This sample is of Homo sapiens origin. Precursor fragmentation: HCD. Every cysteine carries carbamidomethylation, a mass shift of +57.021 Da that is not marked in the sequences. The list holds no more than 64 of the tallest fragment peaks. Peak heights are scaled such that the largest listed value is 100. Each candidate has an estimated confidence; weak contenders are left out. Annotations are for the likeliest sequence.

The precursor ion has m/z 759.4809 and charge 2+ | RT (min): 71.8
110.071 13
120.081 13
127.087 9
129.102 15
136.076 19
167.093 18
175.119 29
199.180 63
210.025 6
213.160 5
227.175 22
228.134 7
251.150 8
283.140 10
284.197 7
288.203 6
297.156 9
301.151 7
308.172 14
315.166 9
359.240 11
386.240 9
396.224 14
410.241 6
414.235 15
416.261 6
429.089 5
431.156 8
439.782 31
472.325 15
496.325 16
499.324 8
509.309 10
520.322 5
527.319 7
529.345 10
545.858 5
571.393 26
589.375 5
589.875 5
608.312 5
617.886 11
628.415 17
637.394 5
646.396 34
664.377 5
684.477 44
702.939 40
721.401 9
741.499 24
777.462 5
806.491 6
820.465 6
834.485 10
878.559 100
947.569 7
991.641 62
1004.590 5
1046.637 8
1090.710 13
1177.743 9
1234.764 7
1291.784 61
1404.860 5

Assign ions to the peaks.
416.261 is y4, 529.345 is y5 +L, 628.415 is y6 +V, 741.499 is y7 +L, 878.559 is y8 +H, 439.782 is y8++, 991.641 is y9 +L, 496.325 is y9++, 1090.710 is y10 +V, 545.858 is y10++, 1177.743 is y11 +S, 589.375 is y11++, 1234.764 is y12 +G, 617.886 is y12++, 1291.784 is y13 +G, 646.396 is y13++, 1404.860 is y14 +L, 702.939 is y14++, 227.175 is b2 +IL, 284.197 is b3 +G, 527.319 is b6 +GSV, 777.462 is b8 +LH, 637.394 is y13-H2O++, 410.241 is b5-H2O, 509.309 is b6-H2O, 199.180 is a2, 499.324 is a6, 213.160 is internal VL, 228.134 is internal LGG, 251.150 is internal LH, 301.151 is internal GGSV, 315.166 is internal LGGS, 110.071 is imm. H, 589.875 is y11++ iso1

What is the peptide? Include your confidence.
ILGGSVLHLVLALRG
Posterior probability: 99%

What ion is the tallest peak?
m/z 878.559 represents y8, namely the last 8 residues (HLVLALRG), charge 1+.

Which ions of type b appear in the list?
b2, b3, b6 and b8.

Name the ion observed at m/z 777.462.
At m/z 777.462 the ion is b8, which denotes the first 8 residues (ILGGSVLH), charge 1+.

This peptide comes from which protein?
Ubiquitin-like protein NEDD8 (NEDD8, Q15843), residues 61 to 75.